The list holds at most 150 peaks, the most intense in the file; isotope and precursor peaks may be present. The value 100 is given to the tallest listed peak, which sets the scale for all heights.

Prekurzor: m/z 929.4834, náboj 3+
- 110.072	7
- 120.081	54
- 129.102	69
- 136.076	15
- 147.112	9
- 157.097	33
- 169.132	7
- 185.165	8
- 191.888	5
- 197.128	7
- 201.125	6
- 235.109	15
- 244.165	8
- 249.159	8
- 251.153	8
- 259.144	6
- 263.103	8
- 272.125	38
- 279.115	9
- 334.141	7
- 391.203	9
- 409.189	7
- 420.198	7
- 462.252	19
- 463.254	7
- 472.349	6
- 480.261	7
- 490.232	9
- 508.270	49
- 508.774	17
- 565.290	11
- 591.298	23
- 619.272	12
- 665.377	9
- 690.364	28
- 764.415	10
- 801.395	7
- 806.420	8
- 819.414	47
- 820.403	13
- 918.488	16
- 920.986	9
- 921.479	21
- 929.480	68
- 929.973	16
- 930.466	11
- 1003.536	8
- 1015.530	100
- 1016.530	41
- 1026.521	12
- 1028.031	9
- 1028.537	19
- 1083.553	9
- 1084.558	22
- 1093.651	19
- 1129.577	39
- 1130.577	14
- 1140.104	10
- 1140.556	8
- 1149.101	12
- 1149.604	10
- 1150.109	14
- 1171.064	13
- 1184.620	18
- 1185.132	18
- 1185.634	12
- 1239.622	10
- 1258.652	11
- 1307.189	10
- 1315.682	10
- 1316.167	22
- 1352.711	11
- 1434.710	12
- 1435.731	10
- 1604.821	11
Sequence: GVDFAELTLHVGLGTFNPVEVEDLSK (confidence 0.99)
Modifications: none; Calculated monoisotopic mass: 2785.4174 Da; Mass error: +3.9 ppm; Bond coverage: 19 of 25; Measured neutral mass: 2785.428 Da
Ion assignments: 147.112 y1+, 462.252 y4+, 591.298 y5+, 690.364 y6+, 819.414 y7+, 918.488 y8+, 1015.530 y9+, 508.270 y9++, 1129.577 y10+, 565.290 y10++, 1434.710 y13+, 1604.821 y15+, 920.986 y17++, 1028.031 y19++, 1149.101 y21++, 1184.620 y22++, 1315.682 y24++, 157.097 b2+, 272.125 b3+, 490.232 b5+, 619.272 b6+, 1083.553 b10+, 1239.622 b12+, 1352.711 b13+, 801.395 y7-H2O+, 1258.652 y11-H2O+, 1140.104 y21-H2O++, 129.102 a2+, 929.480 precursor+++, 169.132 int(PV-CO), 197.128 int(PV), 201.125 int(LS), 235.109 int(DF-CO), 263.103 int(DF), 334.141 int(DFA), 110.072 imm H, 120.081 imm F, 463.254 y4+ isotope, 508.774 y9++ isotope, 1016.530 y9+ isotope, 1028.537 y19++ isotope, 1130.577 y10+ isotope, 1149.604 y21++ isotope, 1150.109 y21++ 2nd isotope, 1185.132 y22++ isotope, 1185.634 y22++ 2nd isotope

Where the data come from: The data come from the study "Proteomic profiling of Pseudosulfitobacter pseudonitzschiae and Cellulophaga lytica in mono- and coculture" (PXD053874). Species in the dataset: Cellulophaga lytica and Pseudosulfitobacter pseudonitzschiae. Conditions of this sample: material: cells from agar colonies; medium: RMAR agar (1.2% agar). The protease here was trypsin. Fragment spectra were generated by HCD and measured on Orbitrap Exploris 480.